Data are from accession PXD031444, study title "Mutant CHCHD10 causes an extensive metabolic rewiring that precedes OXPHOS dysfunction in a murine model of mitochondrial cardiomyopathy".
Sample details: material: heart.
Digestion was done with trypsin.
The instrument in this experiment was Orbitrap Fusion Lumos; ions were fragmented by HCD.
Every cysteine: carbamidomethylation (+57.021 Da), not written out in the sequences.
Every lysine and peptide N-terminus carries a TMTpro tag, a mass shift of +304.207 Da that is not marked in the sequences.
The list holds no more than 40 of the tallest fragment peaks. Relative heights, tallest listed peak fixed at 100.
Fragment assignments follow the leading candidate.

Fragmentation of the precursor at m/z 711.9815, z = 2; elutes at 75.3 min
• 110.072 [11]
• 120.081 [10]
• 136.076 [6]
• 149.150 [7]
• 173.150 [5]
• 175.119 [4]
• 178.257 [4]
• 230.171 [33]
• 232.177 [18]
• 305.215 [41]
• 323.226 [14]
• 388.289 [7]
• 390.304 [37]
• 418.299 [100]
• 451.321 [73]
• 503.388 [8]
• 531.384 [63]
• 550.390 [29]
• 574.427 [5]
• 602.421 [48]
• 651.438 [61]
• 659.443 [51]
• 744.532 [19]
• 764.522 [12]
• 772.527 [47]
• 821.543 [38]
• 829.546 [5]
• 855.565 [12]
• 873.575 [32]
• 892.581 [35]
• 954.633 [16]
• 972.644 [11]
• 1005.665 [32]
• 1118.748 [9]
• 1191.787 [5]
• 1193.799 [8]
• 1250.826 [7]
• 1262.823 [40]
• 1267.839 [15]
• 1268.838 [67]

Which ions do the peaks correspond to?
418.299 is b1; 451.321 is y1; 531.384 is b2; 651.438 is y3; 659.443 is b4; 602.421 is b3; 772.527 is b5; 305.215 is cleaved tag; 821.543 is y5; 390.304 is a1; 892.581 is y6; 873.575 is b6; 1005.665 is y7; 550.390 is y2; 744.532 is a5; 954.633 is b7-H2O; 855.565 is b6-H2O; 764.522 is y4; 972.644 is b7; 503.388 is a2; 574.427 is a3

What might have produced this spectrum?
{"LLAGITVK": "secure"}

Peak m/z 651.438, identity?
m/z: 651.438 | Ion: y3 | Description: the last 3 residues (TVK), charge 1+

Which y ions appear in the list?
y1, y2, y3, y4, y5, y6 and y7.

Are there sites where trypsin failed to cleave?
Zero missed sites.

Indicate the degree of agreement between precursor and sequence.
The computed m/z is 711.9806; the error is therefore +1.2 ppm.